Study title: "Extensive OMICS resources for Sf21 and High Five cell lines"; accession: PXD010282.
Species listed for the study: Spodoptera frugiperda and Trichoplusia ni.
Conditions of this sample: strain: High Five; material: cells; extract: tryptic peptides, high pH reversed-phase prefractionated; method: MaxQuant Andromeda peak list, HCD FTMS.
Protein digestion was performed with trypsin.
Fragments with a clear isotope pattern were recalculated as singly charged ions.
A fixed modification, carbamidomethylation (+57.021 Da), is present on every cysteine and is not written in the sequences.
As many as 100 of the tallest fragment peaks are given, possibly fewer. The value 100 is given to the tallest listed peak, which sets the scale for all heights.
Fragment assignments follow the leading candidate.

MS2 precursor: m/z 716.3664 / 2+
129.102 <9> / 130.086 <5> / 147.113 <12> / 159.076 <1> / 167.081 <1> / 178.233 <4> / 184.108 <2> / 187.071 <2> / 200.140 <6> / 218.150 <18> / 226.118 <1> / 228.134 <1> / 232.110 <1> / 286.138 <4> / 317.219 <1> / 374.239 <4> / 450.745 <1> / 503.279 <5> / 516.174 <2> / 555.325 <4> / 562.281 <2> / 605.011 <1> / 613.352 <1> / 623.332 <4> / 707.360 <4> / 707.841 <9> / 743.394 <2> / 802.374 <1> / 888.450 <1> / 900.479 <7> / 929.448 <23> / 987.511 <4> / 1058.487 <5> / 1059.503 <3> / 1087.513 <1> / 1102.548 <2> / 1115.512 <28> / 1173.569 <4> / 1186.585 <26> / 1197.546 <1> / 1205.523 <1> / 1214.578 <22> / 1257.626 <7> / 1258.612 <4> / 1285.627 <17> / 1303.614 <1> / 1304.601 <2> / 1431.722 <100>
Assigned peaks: 129.10 (y1-18), 130.09 (y1-17), 147.11 (y1), 159.08 (a2), 187.07 (b2), 200.14 (y2-18), 218.15 (y2), 228.13 (int(GVA)), 286.14 (b3), 317.22 (y3), 374.24 (y4), 503.28 (y5), 555.33 (b5), 623.33 (y11(2+)), 707.36 (prec-18(2+)), 802.37 (y7-18), 929.45 (b8), 1058.49 (b9), 1087.51 (a10), 1115.51 (b10), 1186.59 (a11), 1197.55 (b11-17), 1214.58 (b11), 1257.63 (a12), 1285.63 (b12), 1431.72 (prec)
Match: GEVIRGW[+15.9949]DEGVAK
Conf.: 70%
Next best: none of these, probability 30%